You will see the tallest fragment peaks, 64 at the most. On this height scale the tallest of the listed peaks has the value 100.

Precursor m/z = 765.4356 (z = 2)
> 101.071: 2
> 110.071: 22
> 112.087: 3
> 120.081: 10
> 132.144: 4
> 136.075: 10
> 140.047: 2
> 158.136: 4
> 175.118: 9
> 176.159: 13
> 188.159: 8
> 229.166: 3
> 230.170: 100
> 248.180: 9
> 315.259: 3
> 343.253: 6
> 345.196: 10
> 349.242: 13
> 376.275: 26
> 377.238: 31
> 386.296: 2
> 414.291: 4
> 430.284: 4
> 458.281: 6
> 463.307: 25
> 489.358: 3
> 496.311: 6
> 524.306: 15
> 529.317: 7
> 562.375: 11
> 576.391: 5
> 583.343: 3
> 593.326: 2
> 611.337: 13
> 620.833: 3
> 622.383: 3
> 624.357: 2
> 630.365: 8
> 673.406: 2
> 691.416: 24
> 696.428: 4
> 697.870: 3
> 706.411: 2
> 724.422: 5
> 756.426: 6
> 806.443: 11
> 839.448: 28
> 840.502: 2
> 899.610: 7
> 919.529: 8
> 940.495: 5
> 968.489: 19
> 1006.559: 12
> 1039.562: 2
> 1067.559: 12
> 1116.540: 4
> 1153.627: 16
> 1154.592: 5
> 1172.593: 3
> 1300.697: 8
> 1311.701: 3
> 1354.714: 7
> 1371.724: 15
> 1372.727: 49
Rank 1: (tmt)-FFSLDEVSK(tmt)
Certainty: very strong, 99%
Formula: C66[13C]8H114N12[15N]2O20 | Error: +1.5 ppm | Cleavages seen: 8 of 8 | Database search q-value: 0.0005 | Protein match: VWFA domain-containing protein (NEMVEDRAFT_v1g239331, A7RMA5) | Taxon: Nematostella vectensis | Order taken from the database: none
Assigned peaks: y1+ at 376.275, y2+ at 463.307, y3+ at 562.375, y4+ at 691.416, y5+ at 806.443, y6+ at 919.529, y7+ at 1006.559, y8+ at 1153.627, b1+ at 377.238, b2+ at 524.306, b3+ at 611.337, b4+ at 724.422, b5+ at 839.448, b6+ at 968.489, b7+ at 1067.559, b8+ at 1154.592, y4-H2O+ at 673.406, b3-H2O+ at 593.326, b4-H2O+ at 706.411, a1+ at 349.242, a2+ at 496.311, a3+ at 583.343, a4+ at 696.428, a6+ at 940.495, a7+ at 1039.562, prec-H2O++ at 756.426, Imm-F at 120.081, tag ion at 230.170

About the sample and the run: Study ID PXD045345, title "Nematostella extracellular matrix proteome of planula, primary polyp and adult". The material is from Nematostella vectensis. Recorded for this sample: material: decellularized mesoglea (extracellular matrix). Cleavage enzyme: trypsin. Instrument: Q Exactive.